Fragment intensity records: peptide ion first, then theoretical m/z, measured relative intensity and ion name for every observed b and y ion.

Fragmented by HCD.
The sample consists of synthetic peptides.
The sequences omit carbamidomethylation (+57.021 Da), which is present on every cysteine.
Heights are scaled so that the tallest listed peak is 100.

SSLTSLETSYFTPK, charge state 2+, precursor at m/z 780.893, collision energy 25
147.113 3.1% <y1+>
175.071 7.9% <b2+>
244.166 50.1% <y2+>
288.155 15.3% <b3+>
345.213 34.9% <y3+>
389.203 33.8% <b4+>
476.235 7.3% <b5+>
492.282 9.8% <y4+>
589.319 8.2% <b6+>
637.319 7.9% <y11++>
655.345 13.7% <y5+>
693.861 7.6% <y12++>
718.362 6.8% <b7+>
742.377 24.2% <y6+>
819.409 2.8% <b8+>
843.425 52.4% <y7+>
906.441 2.2% <b9+>
972.467 100.0% <y8+>
1085.551 55.4% <y9+>
1172.583 90.6% <y10+>
1216.573 3.1% <b11+>
1273.631 64.7% <y11+>
1317.621 4.0% <b12+>
1386.715 5.6% <y12+>

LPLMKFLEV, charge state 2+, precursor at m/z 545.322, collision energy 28
118.086 12.2% <y1+>
211.144 24.8% <b2+>
324.228 6.7% <b3+>
486.783 12.9% <b8++>
488.780 100.0% <y8++>
730.432 8.9% <b6+>
766.417 23.7% <y6+>
879.501 28.0% <y7+>
972.559 7.9% <b8+>
976.554 22.2% <y8+>

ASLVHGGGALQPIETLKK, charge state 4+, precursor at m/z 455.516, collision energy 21
147.113 8.5% <y1+>
159.076 26.9% <b2+>
375.698 6.6% <b9++>
414.763 43.3% <y7++>
432.240 8.7% <b10++>
483.612 18.0% <y14+++>
489.340 6.7% <y4+>
496.270 16.7% <b11++>
516.635 33.6% <y15+++>
554.330 93.8% <y16+++>
583.340 100.0% <y17+++>
618.382 24.0% <y5+>
656.385 9.3% <y13++>
679.352 6.0% <b8+>
724.915 6.6% <y14++>
750.389 13.8% <b9+>
828.519 54.7% <y7+>

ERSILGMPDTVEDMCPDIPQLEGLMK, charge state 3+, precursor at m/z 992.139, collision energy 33
147.113 14.5% <y1+>
278.153 11.6% <y2+>
448.259 26.0% <y4+>
458.252 4.5% <y8++>
486.267 6.5% <b4+>
550.774 5.4% <b10++>
577.301 15.1% <y5+>
599.351 20.3% <b5+>
656.373 13.2% <b6+>
690.385 23.7% <y6+>
722.343 5.2% <b13++>
787.413 97.1% <b7+>
818.444 8.1% <y7+>
915.497 100.0% <y8+>
999.493 29.2% <b9+>
1028.581 21.2% <y9+>
1100.541 13.9% <b10+>
1143.608 9.1% <y10+>
1199.609 9.2% <b11+>
1240.661 60.8% <y11+>
1328.651 7.8% <b12+>
1400.691 9.5% <y12+>
1443.678 33.2% <b13+>
1574.719 10.9% <b14+>
1775.801 4.0% <y15+>

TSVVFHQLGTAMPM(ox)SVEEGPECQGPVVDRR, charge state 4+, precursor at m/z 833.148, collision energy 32
166.114 19.9% <y2++>
175.119 34.8% <y1+>
189.087 18.1% <b2+>
288.155 10.6% <b3+>
331.220 51.5% <y2+>
535.785 6.6% <b10++>
543.777 9.5% <y9++>
571.304 7.1% <b11++>
656.825 12.6% <y11++>
671.351 12.3% <b6+>
685.336 68.5% <y12++>
685.350 68.5% <b13++>
686.651 77.3% <y18+++>
749.857 33.4% <y13++>
799.410 21.8% <b7+>
814.378 49.5% <y14++>
863.912 29.3% <y15++>
907.429 100.0% <y16++>
912.494 25.3% <b8+>
980.946 22.8% <y17++>
980.961 22.8% <b18++>
1029.473 78.8% <y18++>
1070.563 23.3% <b10+>
1141.600 31.1% <b11+>
1272.641 27.0% <b12+>

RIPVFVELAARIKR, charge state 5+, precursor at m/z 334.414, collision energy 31
175.119 49.6% <y1+>
270.192 100.0% <b2+>
322.222 21.2% <y5++>
357.740 33.5% <y6++>
414.282 22.9% <y7++>
466.314 18.4% <b4+>
478.804 51.7% <y8++>
528.338 25.3% <y9++>
613.382 20.3% <b5+>

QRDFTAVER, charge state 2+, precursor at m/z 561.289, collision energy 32
175.119 100.0% <y1+>
285.167 16.5% <b2+>
304.162 11.9% <y2+>
400.194 19.0% <b3+>
403.230 13.4% <y3+>
409.711 2.8% <b7++>
474.267 23.2% <y4+>
497.259 12.7% <y8++>
547.262 3.2% <b4+>
575.315 31.8% <y5+>
648.310 8.0% <b5+>
719.347 37.4% <b6+>
722.383 33.8% <y6+>
818.416 31.0% <b7+>
837.410 51.8% <y7+>
947.458 47.4% <b8+>

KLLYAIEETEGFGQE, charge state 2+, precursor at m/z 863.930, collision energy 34
148.060 53.1% <y1+>
242.186 26.2% <b2+>
276.119 61.2% <y2+>
333.140 73.5% <y3+>
355.270 56.8% <b3+>
480.209 20.0% <y4+>
518.334 52.2% <b4+>
537.230 24.7% <y5+>
589.371 79.9% <b5+>
624.330 6.3% <b11++>
666.273 9.2% <y6+>
702.455 100.0% <b6+>
726.374 7.2% <b13++>
767.321 9.1% <y7+>
831.497 49.6% <b7+>
960.540 48.6% <b8+>
1061.588 23.7% <b9+>
1190.630 25.2% <b10+>
1247.652 59.6% <b11+>
1394.720 16.0% <b12+>